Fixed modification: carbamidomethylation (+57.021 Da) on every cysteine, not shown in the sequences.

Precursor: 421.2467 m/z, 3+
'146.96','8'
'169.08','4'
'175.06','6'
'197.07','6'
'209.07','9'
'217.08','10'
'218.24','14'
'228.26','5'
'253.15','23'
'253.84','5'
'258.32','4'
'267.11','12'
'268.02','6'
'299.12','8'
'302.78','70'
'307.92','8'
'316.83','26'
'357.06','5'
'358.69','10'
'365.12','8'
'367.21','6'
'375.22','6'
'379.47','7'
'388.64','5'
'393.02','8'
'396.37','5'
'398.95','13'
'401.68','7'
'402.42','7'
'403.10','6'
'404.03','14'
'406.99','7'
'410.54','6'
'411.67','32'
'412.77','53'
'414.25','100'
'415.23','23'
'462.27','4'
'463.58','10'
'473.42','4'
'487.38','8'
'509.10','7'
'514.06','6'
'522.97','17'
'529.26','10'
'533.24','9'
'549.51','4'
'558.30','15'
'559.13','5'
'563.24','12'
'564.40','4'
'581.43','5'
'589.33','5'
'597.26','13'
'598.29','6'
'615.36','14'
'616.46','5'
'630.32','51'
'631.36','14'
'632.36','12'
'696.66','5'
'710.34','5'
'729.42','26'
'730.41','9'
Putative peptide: HAKPVVTDPVAK
How sure: 99%
Other contenders: nothing close
Molecular formula: C57H96N16O16 | Calculated monoisotopic mass: 1260.7190 Da | Share of listed intensity explained: 46% | Cleavages seen: 9 of 11 | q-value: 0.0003 | Species: Thermaerobacillus caldiproteolyticus | Observed mass: 1260.718 Da
Assigned peaks:
'146.96','8' y1+
'169.08','4' b3++
'175.06','6' unassigned
'197.07','6' unassigned
'209.07','9' b2+
'217.08','10' unassigned
'218.24','14' unassigned
'228.26','5' unassigned
'253.15','23' unassigned
'253.84','5' unassigned
'258.32','4' unassigned
'267.11','12' b5++
'268.02','6' unassigned
'299.12','8' unassigned
'302.78','70' unassigned
'307.92','8' unassigned
'316.83','26' b6++
'357.06','5' unassigned
'358.69','10' unassigned
'365.12','8' y7++
'367.21','6' b7++
'375.22','6' unassigned
'379.47','7' unassigned
'388.64','5' unassigned
'393.02','8' unassigned
'396.37','5' unassigned
'398.95','13' unassigned
'401.68','7' unassigned
'402.42','7' unassigned
'403.10','6' unassigned
'404.03','14' unassigned
'406.99','7' unassigned
'410.54','6' unassigned
'411.67','32' unassigned
'412.77','53' unassigned
'414.25','100' y4+
'415.23','23' y4+ 13C
'462.27','4' unassigned
'463.58','10' y9++
'473.42','4' b9++
'487.38','8' unassigned
'509.10','7' unassigned
'514.06','6' unassigned
'522.97','17' b10++
'529.26','10' y5+
'533.24','9' b5+
'549.51','4' unassigned
'558.30','15' b11++
'559.13','5' unassigned
'563.24','12' unassigned
'564.40','4' unassigned
'581.43','5' unassigned
'589.33','5' unassigned
'597.26','13' unassigned
'598.29','6' unassigned
'615.36','14' b6-NH3+
'616.46','5' b6-NH3+ 13C
'630.32','51' y6+
'631.36','14' y6+ 13C
'632.36','12' unassigned
'696.66','5' unassigned
'710.34','5' unassigned
'729.42','26' y7+
'730.41','9' y7+ 13C

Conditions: Material from Thermaerobacillus caldiproteolyticus was analysed. Digestion: trypsin. Mass spectrometer: LTQ Orbitrap Elite. Fragmentation method: CID. Low-resolution MS/MS; allow 0.5 m/z on fragment masses.